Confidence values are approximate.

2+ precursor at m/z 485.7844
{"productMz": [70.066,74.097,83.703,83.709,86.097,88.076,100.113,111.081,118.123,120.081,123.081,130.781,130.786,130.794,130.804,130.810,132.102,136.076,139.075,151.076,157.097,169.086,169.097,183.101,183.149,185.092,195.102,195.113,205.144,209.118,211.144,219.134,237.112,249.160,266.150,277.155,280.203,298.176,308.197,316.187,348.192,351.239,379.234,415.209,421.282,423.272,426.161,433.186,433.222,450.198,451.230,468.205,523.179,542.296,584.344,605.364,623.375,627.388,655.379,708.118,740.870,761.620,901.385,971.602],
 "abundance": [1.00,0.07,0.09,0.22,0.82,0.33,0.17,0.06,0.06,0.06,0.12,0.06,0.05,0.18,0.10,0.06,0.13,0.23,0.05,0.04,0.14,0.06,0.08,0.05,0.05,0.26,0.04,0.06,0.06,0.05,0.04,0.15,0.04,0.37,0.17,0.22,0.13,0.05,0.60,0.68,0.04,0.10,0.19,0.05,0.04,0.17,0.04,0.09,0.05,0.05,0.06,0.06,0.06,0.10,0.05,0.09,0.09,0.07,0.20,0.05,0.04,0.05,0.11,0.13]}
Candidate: IYAPPLPSL (secure)
Modified residues: none | Mass error: +0.7 ppm | Bonds covered: 6 of 8 | Protein: A-kinase anchor protein 1, mitochondrial (AKAP1, Q92667) | Protein's organism: Homo sapiens
Ions assigned:
y1+ 132.102
y2+ 219.134
y3+ 316.187
y6+ 623.375
b2+ 277.155
b3+ 348.192
b5+ 542.296
b6+ 655.379
y3-H2O+ 298.176
y6-H2O+ 605.364
a2+ 249.160
a6+ 627.388
int. PS-CO 157.097
int. AP 169.097
int. PL-CO 183.149
int. PS 185.092
int. PP 195.113
int. PL 211.144
int. APP 266.150
int. PPL 308.197
int. APPL 379.234
P immonium 70.066
L/I immonium 86.097
Y immonium 136.076

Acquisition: Species of origin: Homo sapiens. The workflow contained no protease digestion step. Acquisition instrument: Q Exactive HF.